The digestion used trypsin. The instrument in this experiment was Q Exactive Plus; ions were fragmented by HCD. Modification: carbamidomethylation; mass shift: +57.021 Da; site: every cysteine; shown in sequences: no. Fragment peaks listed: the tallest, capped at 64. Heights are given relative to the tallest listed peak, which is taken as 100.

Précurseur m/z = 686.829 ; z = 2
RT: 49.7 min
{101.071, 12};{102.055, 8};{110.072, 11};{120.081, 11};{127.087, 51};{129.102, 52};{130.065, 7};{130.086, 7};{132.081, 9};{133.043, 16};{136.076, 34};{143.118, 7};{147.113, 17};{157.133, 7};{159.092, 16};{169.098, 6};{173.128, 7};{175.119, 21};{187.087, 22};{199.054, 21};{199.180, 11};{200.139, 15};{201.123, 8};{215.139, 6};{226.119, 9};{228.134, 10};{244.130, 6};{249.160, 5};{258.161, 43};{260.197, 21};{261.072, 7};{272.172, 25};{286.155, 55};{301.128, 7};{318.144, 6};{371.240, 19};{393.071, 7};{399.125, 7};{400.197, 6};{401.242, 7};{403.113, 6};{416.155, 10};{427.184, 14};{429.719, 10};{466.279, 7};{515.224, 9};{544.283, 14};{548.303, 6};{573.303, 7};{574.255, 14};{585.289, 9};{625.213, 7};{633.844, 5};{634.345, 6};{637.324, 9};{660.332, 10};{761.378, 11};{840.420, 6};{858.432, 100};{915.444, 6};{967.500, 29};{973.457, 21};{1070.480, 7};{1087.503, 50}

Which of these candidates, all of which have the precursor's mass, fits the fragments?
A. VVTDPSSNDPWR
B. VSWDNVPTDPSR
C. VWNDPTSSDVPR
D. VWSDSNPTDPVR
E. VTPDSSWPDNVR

Choice C (VWNDPTSSDVPR).

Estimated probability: 0.99
Assigned peaks:
y8	858.432
b2	286.155
y10	1087.503
a2	258.161
y2	272.172
y9	973.457
y1	175.119
y3	371.240
imm(W)	159.092
y7	761.378
y6	660.332
y8^2	429.719
WND internal	416.155
b4	515.224
y10-17	1070.480
WN internal	301.128
y5	573.303
b3	400.197
y8-18	840.420